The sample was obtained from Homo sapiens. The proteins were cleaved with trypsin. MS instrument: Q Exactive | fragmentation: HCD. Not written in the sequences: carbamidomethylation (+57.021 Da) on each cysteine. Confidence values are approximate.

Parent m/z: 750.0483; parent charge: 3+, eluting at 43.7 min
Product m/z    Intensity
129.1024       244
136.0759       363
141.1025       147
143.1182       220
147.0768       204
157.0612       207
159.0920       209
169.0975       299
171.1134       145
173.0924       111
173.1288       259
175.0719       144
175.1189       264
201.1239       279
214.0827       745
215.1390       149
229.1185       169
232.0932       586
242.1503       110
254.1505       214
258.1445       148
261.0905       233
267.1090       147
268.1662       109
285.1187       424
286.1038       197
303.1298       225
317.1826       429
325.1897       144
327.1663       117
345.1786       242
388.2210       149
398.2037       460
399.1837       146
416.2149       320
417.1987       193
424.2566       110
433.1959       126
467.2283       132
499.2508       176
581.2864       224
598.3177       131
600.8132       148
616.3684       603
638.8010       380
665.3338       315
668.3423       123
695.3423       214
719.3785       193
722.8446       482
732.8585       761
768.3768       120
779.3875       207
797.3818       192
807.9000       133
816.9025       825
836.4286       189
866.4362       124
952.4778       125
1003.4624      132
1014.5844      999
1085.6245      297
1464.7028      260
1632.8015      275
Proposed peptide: SSGLATVPAPGLERDHGAVEDLG
Probability: 90%
Precursor error: +4.4 ppm | Protein's organism: Homo sapiens | Neutral mass: 2247.123 Da | Specificity: one end was not made by the enzyme
Peak annotations:
a2	147.0768
b2-H2O	157.0612
y2-H2O	171.1134
b2	175.0719
b3-H2O	214.0827
b3	232.0932
int. GLA	242.1503
int. SGL	258.1445
int. VPA	268.1662
a4	317.1826
b4-H2O	327.1663
b4	345.1786
a5	388.2210
b5-H2O	398.2037
b5	416.2149
y4	433.1959
b6-H2O	499.2508
b7-H2O	598.3177
int. PGLERD	668.3423
y14++	732.8585
y15++	768.3768
y8	797.3818
y16-H2O++	807.9000
y16++	816.9025
y17++	866.4362
y19++	952.4778
y14	1464.7028
y16	1632.8015